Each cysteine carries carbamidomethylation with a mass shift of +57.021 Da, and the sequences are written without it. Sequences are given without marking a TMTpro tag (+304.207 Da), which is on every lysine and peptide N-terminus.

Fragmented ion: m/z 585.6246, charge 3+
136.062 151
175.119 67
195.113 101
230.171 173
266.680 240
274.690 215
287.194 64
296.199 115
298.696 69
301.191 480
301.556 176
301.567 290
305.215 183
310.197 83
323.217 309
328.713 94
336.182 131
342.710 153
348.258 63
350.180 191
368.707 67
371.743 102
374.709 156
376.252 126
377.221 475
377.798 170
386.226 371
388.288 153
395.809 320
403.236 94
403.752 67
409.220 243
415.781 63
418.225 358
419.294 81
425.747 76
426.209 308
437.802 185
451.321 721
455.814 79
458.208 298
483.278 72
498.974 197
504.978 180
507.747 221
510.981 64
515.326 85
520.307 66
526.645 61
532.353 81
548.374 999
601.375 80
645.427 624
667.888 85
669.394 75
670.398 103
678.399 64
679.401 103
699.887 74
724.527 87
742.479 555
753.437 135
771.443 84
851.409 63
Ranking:
* ARS[+79.9663]M[+15.9949]S[+79.9663]PPPK (99%)
Mods: phosphorylation on S3, oxidation on M4 and phosphorylation on S5 | Molecular formula: C57[13C]14H123N15[15N]4O25P2S | Calculated mass: 1753.8485 Da | Error: +2.0 ppm | Share of listed intensity explained: 47% | Cleavages seen: 7 of 8 | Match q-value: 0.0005 | Protein: Serine/arginine-rich splicing factor 6 (Srsf6, Q3TWW8) | Organism: Mus musculus | Residues whose order the peaks leave open: M4-S5
Ion assignments:
136.062 151 ?
175.119 67 ?
195.113 101 internal PP
230.171 173 ?
266.680 240 b2++
274.690 215 y2++
287.194 64 ?
296.199 115 ?
298.696 69 ?
301.191 480 b3-H3PO4++
301.556 176 ?
301.567 290 ?
305.215 183 cleaved tag
310.197 83 ?
323.217 309 y3++
328.713 94 ?
336.182 131 ?
342.710 153 ?
348.258 63 a1+
350.180 191 b3++
368.707 67 ?
371.743 102 y4++
374.709 156 b4-H3PO4++
376.252 126 b1+
377.221 475 ?
377.798 170 ?
386.226 371 ?
388.288 153 ?
395.809 320 ?
403.236 94 ?
403.752 67 ?
409.220 243 ?
415.781 63 ?
418.225 358 ?
419.294 81 ?
425.747 76 ?
426.209 308 ?
437.802 185 ?
451.321 721 y1+
455.814 79 ?
458.208 298 b5-H3PO4++
483.278 72 ?
498.974 197 ?
504.978 180 ?
507.747 221 ?
510.981 64 ?
515.326 85 b2-NH3+
520.307 66 ?
526.645 61 ?
532.353 81 b2+
548.374 999 y2+
601.375 80 b3-H3PO4+
645.427 624 y3+
667.888 85 ?
669.394 75 ?
670.398 103 ?
678.399 64 ?
679.401 103 ?
699.887 74 ?
724.527 87 ?
742.479 555 y4+
753.437 135 ?
771.443 84 ?
851.409 63 ?

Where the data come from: This one is from Mus musculus. Experimental condition: material: brain. Protein cleavage by trypsin. Acquired on Q Exactive HF with HCD.